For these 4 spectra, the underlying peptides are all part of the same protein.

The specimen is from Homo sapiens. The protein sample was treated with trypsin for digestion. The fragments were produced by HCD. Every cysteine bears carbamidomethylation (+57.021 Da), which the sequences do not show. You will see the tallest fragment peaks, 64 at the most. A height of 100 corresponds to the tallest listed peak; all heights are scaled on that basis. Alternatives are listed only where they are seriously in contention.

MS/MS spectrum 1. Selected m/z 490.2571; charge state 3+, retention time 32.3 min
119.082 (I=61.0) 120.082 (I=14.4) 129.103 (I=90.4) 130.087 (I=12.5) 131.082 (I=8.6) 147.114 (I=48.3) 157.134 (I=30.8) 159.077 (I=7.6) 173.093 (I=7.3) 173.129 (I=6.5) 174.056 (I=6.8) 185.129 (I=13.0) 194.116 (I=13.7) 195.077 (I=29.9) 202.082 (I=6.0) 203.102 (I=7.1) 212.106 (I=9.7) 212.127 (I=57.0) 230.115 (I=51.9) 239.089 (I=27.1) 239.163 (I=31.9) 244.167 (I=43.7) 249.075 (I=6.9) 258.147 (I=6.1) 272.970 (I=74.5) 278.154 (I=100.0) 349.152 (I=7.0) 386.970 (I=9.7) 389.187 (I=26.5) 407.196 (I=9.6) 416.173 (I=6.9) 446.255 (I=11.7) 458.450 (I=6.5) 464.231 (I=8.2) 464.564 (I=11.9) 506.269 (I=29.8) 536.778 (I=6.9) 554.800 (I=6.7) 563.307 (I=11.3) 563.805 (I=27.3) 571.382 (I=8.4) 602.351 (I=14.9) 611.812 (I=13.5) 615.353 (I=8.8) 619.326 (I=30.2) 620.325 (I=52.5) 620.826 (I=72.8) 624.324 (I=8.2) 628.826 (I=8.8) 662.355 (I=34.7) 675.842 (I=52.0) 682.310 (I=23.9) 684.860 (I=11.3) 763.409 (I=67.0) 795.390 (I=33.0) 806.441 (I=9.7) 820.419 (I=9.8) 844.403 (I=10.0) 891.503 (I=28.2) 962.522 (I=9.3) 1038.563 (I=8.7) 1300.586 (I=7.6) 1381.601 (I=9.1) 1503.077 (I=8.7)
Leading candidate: TQNSFKTGVVEMK
Assignment confidence: 99%
Ion assignments:
119.082 (I=61.0)[n/a] 120.082 (I=14.4)[immonium F] 129.103 (I=90.4)[y(1)-H2O] 130.087 (I=12.5)[y(1)-NH3] 131.082 (I=8.6)[n/a] 147.114 (I=48.3)[y(1)] 157.134 (I=30.8)[n/a] 159.077 (I=7.6)[n/a] 173.093 (I=7.3)[n/a] 173.129 (I=6.5)[n/a] 174.056 (I=6.8)[n/a] 185.129 (I=13.0)[n/a] 194.116 (I=13.7)[n/a] 195.077 (I=29.9)[n/a] 202.082 (I=6.0)[n/a] 203.102 (I=7.1)[n/a] 212.106 (I=9.7)[b(2)-H2O] 212.127 (I=57.0)[n/a] 230.115 (I=51.9)[b(2)] 239.089 (I=27.1)[n/a] 239.163 (I=31.9)[n/a] 244.167 (I=43.7)[n/a] 249.075 (I=6.9)[n/a] 258.147 (I=6.1)[TGV internal] 272.970 (I=74.5)[n/a] 278.154 (I=100.0)[y(2)] 349.152 (I=7.0)[NSF internal] 386.970 (I=9.7)[n/a] 389.187 (I=26.5)[y(3)-H2O] 407.196 (I=9.6)[y(3)] 416.173 (I=6.9)[n/a] 446.255 (I=11.7)[y(8)++] 458.450 (I=6.5)[n/a] 464.231 (I=8.2)[n/a] 464.564 (I=11.9)[n/a] 506.269 (I=29.8)[y(4)] 536.778 (I=6.9)[n/a] 554.800 (I=6.7)[y(10)-NH3++] 563.307 (I=11.3)[y(10)++] 563.805 (I=27.3)[n/a] 571.382 (I=8.4)[n/a] 602.351 (I=14.9)[n/a] 611.812 (I=13.5)[y(11)-NH3++] 615.353 (I=8.8)[n/a] 619.326 (I=30.2)[n/a] 620.325 (I=52.5)[y(11)++] 620.826 (I=72.8)[y(11)++ iso1] 624.324 (I=8.2)[n/a] 628.826 (I=8.8)[n/a] 662.355 (I=34.7)[y(6)] 675.842 (I=52.0)[y(12)-NH3++] 682.310 (I=23.9)[n/a] 684.860 (I=11.3)[n/a] 763.409 (I=67.0)[y(7)] 795.390 (I=33.0)[n/a] 806.441 (I=9.7)[n/a] 820.419 (I=9.8)[n/a] 844.403 (I=10.0)[n/a] 891.503 (I=28.2)[y(8)] 962.522 (I=9.3)[n/a] 1038.563 (I=8.7)[y(9)] 1300.586 (I=7.6)[n/a] 1381.601 (I=9.1)[n/a] 1503.077 (I=8.7)[n/a]

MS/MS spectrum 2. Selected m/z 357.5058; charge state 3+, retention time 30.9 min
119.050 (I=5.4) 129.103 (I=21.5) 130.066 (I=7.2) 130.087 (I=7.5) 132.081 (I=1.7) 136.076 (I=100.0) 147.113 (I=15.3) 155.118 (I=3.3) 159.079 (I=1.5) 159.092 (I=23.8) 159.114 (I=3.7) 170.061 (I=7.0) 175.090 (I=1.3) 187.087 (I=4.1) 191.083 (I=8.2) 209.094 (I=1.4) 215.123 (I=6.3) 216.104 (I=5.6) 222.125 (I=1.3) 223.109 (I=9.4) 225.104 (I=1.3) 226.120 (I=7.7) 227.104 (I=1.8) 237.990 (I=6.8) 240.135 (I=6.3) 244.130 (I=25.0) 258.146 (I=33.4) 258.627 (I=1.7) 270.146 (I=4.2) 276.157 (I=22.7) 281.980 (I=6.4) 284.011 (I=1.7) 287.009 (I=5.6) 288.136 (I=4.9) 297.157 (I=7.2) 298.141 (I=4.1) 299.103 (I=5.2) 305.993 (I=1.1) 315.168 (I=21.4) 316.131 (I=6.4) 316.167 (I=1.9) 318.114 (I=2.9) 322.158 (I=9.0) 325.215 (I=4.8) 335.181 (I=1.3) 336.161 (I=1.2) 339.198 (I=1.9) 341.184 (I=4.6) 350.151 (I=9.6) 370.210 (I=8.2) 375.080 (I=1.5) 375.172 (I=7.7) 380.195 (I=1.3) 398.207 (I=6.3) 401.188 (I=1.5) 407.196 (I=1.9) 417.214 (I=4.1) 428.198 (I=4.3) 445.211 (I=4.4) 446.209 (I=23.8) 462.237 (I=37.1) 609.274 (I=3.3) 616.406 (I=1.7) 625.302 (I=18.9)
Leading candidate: KDAMYWEK
Assignment confidence: 99%
Ion assignments:
119.050 (I=5.4)[n/a] 129.103 (I=21.5)[y(1)-H2O] 130.066 (I=7.2)[n/a] 130.087 (I=7.5)[y(1)-NH3] 132.081 (I=1.7)[n/a] 136.076 (I=100.0)[immonium Y] 147.113 (I=15.3)[y(1)] 155.118 (I=3.3)[n/a] 159.079 (I=1.5)[n/a] 159.092 (I=23.8)[immonium W] 159.114 (I=3.7)[n/a] 170.061 (I=7.0)[n/a] 175.090 (I=1.3)[n/a] 187.087 (I=4.1)[n/a] 191.083 (I=8.2)[n/a] 209.094 (I=1.4)[n/a] 215.123 (I=6.3)[n/a] 216.104 (I=5.6)[n/a] 222.125 (I=1.3)[n/a] 223.109 (I=9.4)[y(3)-NH3++] 225.104 (I=1.3)[n/a] 226.120 (I=7.7)[b(2)-H2O] 227.104 (I=1.8)[b(2)-NH3] 237.990 (I=6.8)[n/a] 240.135 (I=6.3)[n/a] 244.130 (I=25.0)[b(2)] 258.146 (I=33.4)[y(2)-H2O] 258.627 (I=1.7)[n/a] 270.146 (I=4.2)[n/a] 276.157 (I=22.7)[y(2)] 281.980 (I=6.4)[n/a] 284.011 (I=1.7)[n/a] 287.009 (I=5.6)[n/a] 288.136 (I=4.9)[WE-CO internal] 297.157 (I=7.2)[b(3)-H2O] 298.141 (I=4.1)[b(3)-NH3] 299.103 (I=5.2)[n/a] 305.993 (I=1.1)[n/a] 315.168 (I=21.4)[b(3)] 316.131 (I=6.4)[WE internal] 316.167 (I=1.9)[n/a] 318.114 (I=2.9)[DAM internal] 322.158 (I=9.0)[YW-CO internal] 325.215 (I=4.8)[n/a] 335.181 (I=1.3)[n/a] 336.161 (I=1.2)[n/a] 339.198 (I=1.9)[n/a] 341.184 (I=4.6)[n/a] 350.151 (I=9.6)[YW internal] 370.210 (I=8.2)[n/a] 375.080 (I=1.5)[n/a] 375.172 (I=7.7)[n/a] 380.195 (I=1.3)[n/a] 398.207 (I=6.3)[n/a] 401.188 (I=1.5)[n/a] 407.196 (I=1.9)[n/a] 417.214 (I=4.1)[n/a] 428.198 (I=4.3)[b(4)-H2O] 445.211 (I=4.4)[y(3)-NH3] 446.209 (I=23.8)[b(4)] 462.237 (I=37.1)[y(3)] 609.274 (I=3.3)[b(5)] 616.406 (I=1.7)[n/a] 625.302 (I=18.9)[y(4)]

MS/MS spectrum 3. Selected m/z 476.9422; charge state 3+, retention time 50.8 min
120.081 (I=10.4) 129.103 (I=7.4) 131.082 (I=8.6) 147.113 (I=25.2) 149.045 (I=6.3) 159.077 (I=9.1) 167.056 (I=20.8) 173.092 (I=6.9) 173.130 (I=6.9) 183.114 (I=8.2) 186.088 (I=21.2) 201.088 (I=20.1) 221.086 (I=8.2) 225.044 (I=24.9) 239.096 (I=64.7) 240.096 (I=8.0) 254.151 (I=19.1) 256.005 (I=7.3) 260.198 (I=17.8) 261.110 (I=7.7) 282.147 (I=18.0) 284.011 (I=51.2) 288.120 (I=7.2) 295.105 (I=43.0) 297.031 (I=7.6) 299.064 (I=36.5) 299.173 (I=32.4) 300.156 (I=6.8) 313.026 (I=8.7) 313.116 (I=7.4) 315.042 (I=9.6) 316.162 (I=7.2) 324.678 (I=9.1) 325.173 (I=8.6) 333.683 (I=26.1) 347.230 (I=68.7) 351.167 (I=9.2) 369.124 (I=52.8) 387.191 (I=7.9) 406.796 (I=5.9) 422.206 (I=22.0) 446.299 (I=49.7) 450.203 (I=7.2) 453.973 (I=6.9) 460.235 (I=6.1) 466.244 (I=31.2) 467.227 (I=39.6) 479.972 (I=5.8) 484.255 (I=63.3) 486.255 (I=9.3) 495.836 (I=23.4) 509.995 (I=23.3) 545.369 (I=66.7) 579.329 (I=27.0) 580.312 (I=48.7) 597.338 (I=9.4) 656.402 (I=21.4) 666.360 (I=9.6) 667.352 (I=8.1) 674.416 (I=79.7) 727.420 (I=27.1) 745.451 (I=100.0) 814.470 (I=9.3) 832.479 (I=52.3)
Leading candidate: QGIANLSAEVVSLK
Assignment confidence: 99%
Ion assignments:
120.081 (I=10.4)[n/a] 129.103 (I=7.4)[y(1)-H2O] 131.082 (I=8.6)[SA-CO internal] 147.113 (I=25.2)[y(1)] 149.045 (I=6.3)[n/a] 159.077 (I=9.1)[SA internal] 167.056 (I=20.8)[n/a] 173.092 (I=6.9)[AE-CO internal] 173.130 (I=6.9)[n/a] 183.114 (I=8.2)[n/a] 186.088 (I=21.2)[b(2)] 201.088 (I=20.1)[AE internal] 221.086 (I=8.2)[n/a] 225.044 (I=24.9)[n/a] 239.096 (I=64.7)[n/a] 240.096 (I=8.0)[n/a] 254.151 (I=19.1)[n/a] 256.005 (I=7.3)[n/a] 260.198 (I=17.8)[y(2)] 261.110 (I=7.7)[n/a] 282.147 (I=18.0)[b(3)-NH3] 284.011 (I=51.2)[n/a] 288.120 (I=7.2)[SAE internal] 295.105 (I=43.0)[n/a] 297.031 (I=7.6)[n/a] 299.064 (I=36.5)[n/a] 299.173 (I=32.4)[b(3)] 300.156 (I=6.8)[AEV internal] 313.026 (I=8.7)[n/a] 313.116 (I=7.4)[n/a] 315.042 (I=9.6)[n/a] 316.162 (I=7.2)[n/a] 324.678 (I=9.1)[n/a] 325.173 (I=8.6)[n/a] 333.683 (I=26.1)[n/a] 347.230 (I=68.7)[y(3)] 351.167 (I=9.2)[n/a] 369.124 (I=52.8)[n/a] 387.191 (I=7.9)[SAEV internal] 406.796 (I=5.9)[n/a] 422.206 (I=22.0)[n/a] 446.299 (I=49.7)[y(4)] 450.203 (I=7.2)[n/a] 453.973 (I=6.9)[n/a] 460.235 (I=6.1)[n/a] 466.244 (I=31.2)[b(5)-H2O] 467.227 (I=39.6)[b(5)-NH3] 479.972 (I=5.8)[n/a] 484.255 (I=63.3)[b(5)] 486.255 (I=9.3)[n/a] 495.836 (I=23.4)[n/a] 509.995 (I=23.3)[n/a] 545.369 (I=66.7)[y(5)] 579.329 (I=27.0)[b(6)-H2O] 580.312 (I=48.7)[b(6)-NH3] 597.338 (I=9.4)[b(6)] 656.402 (I=21.4)[y(6)-H2O] 666.360 (I=9.6)[b(7)-H2O] 667.352 (I=8.1)[b(7)-NH3] 674.416 (I=79.7)[y(6)] 727.420 (I=27.1)[n/a] 745.451 (I=100.0)[y(7)] 814.470 (I=9.3)[y(8)-H2O] 832.479 (I=52.3)[y(8)]

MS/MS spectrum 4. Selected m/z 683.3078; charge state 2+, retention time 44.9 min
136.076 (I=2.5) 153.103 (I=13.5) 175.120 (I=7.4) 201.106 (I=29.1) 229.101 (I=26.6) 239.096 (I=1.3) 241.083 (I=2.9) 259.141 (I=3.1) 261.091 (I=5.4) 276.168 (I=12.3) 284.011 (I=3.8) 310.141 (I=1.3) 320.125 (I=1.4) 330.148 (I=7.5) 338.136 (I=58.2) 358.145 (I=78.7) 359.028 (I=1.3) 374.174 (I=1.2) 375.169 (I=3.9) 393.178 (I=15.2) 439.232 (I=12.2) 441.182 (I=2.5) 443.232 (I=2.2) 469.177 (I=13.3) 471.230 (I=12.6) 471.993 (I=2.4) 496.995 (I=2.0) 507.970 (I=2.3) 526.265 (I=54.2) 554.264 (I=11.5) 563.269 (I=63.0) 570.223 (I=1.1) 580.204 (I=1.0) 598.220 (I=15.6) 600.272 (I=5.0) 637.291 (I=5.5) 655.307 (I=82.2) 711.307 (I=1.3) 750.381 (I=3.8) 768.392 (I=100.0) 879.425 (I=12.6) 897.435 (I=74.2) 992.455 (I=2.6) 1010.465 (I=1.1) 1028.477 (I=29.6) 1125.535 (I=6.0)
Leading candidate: (-17.03)-QEPMELESYTR
Assignment confidence: 99%
Ion assignments:
136.076 (I=2.5)[immonium Y] 153.103 (I=13.5)[n/a] 175.120 (I=7.4)[y(1)] 201.106 (I=29.1)[PM-CO internal] 229.101 (I=26.6)[PM internal] 239.096 (I=1.3)[n/a] 241.083 (I=2.9)[b(2)] 259.141 (I=3.1)[y(2)-NH3] 261.091 (I=5.4)[ME internal] 276.168 (I=12.3)[y(2)] 284.011 (I=3.8)[n/a] 310.141 (I=1.3)[a(3)] 320.125 (I=1.4)[b(3)-H2O] 330.148 (I=7.5)[n/a] 338.136 (I=58.2)[b(3)] 358.145 (I=78.7)[EPM internal] 359.028 (I=1.3)[n/a] 374.174 (I=1.2)[MEL internal] 375.169 (I=3.9)[n/a] 393.178 (I=15.2)[n/a] 439.232 (I=12.2)[y(3)] 441.182 (I=2.5)[a(4)] 443.232 (I=2.2)[n/a] 469.177 (I=13.3)[b(4)] 471.230 (I=12.6)[PMEL internal] 471.993 (I=2.4)[n/a] 496.995 (I=2.0)[n/a] 507.970 (I=2.3)[n/a] 526.265 (I=54.2)[y(4)] 554.264 (I=11.5)[y(9)-H2O++] 563.269 (I=63.0)[y(9)++] 570.223 (I=1.1)[a(5)] 580.204 (I=1.0)[b(5)-H2O] 598.220 (I=15.6)[b(5)] 600.272 (I=5.0)[PMELE internal] 637.291 (I=5.5)[y(5)-H2O] 655.307 (I=82.2)[y(5)] 711.307 (I=1.3)[b(6)] 750.381 (I=3.8)[y(6)-H2O] 768.392 (I=100.0)[y(6)] 879.425 (I=12.6)[y(7)-H2O] 897.435 (I=74.2)[y(7)] 992.455 (I=2.6)[n/a] 1010.465 (I=1.1)[y(8)-H2O] 1028.477 (I=29.6)[y(8)] 1125.535 (I=6.0)[y(9)]

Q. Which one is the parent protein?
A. Nuclear factor interleukin-3-regulated protein (NFIL3, Q16649).

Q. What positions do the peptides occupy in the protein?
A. KDAMYWEK (72-79), QEPMELESYTR (220-230), TQNSFKTGVVEMK (407-419), QGIANLSAEVVSLK (435-448).

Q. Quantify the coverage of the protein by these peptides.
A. 10% of the protein: 46 of 462 residues.